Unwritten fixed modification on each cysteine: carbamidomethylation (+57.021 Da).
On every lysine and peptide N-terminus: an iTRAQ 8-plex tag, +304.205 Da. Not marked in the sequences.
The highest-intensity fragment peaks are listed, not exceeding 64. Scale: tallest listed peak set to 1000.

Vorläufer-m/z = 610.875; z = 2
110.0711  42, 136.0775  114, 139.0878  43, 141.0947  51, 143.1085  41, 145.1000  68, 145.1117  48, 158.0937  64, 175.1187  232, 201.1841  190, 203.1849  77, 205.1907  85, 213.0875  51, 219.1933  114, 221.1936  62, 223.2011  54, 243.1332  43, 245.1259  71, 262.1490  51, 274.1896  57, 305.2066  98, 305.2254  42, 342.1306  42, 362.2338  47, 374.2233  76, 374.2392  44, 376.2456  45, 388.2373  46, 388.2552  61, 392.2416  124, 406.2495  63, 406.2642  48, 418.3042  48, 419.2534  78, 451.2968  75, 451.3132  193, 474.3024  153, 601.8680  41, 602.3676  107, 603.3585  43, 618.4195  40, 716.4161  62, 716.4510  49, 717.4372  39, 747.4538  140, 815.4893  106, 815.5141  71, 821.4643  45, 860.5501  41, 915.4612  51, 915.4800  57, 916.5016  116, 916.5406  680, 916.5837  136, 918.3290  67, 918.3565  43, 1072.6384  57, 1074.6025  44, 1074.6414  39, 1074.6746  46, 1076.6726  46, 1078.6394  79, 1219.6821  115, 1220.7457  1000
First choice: TVLELVSR
Probability: 99%
PTMs: only the fixed ones
Molecular formula: C47[13C]7H97N14[15N]O16
Intensity explained: 35%
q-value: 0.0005
Measured neutral mass: 1219.735 Da
Order not fixed by the main ion series: none
Assigned peaks:
110.0711  42 [?], 136.0775  114 [?], 139.0878  43 [?], 141.0947  51 [?], 143.1085  41 [?], 145.1000  68 [?], 145.1117  48 [?], 158.0937  64 [y1-NH3], 175.1187  232 [y1], 201.1841  190 [?], 203.1849  77 [?], 205.1907  85 [?], 213.0875  51 [?], 219.1933  114 [?], 221.1936  62 [?], 223.2011  54 [?], 243.1332  43 [?], 245.1259  71 [y2-NH3], 262.1490  51 [y2], 274.1896  57 [?], 305.2066  98 [?], 305.2254  42 [?], 342.1306  42 [?], 362.2338  47 [?], 374.2233  76 [?], 374.2392  44 [?], 376.2456  45 [?], 388.2373  46 [?], 388.2552  61 [?], 392.2416  124 [?], 406.2495  63 [?], 406.2642  48 [b1], 418.3042  48 [?], 419.2534  78 [?], 451.2968  75 [?], 451.3132  193 [?], 474.3024  153 [y4], 601.8680  41 [parent-H2O 2+], 602.3676  107 [parent-NH3 2+], 603.3585  43 [?], 618.4195  40 [b3], 716.4161  62 [y6], 716.4510  49 [?], 717.4372  39 [?], 747.4538  140 [b4], 815.4893  106 [y7], 815.5141  71 [?], 821.4643  45 [?], 860.5501  41 [b5], 915.4612  51 [?], 915.4800  57 [?], 916.5016  116 [?], 916.5406  680 [?], 916.5837  136 [?], 918.3290  67 [?], 918.3565  43 [?], 1072.6384  57 [?], 1074.6025  44 [?], 1074.6414  39 [?], 1074.6746  46 [?], 1076.6726  46 [?], 1078.6394  79 [?], 1219.6821  115 [?], 1220.7457  1000 [parent]

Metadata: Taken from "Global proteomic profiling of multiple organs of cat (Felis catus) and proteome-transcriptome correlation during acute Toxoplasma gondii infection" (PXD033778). Sample species: Felis catus. Sample conditions: time: 7 days post-infection. The digestion used trypsin. Instrument used: TripleTOF 5600.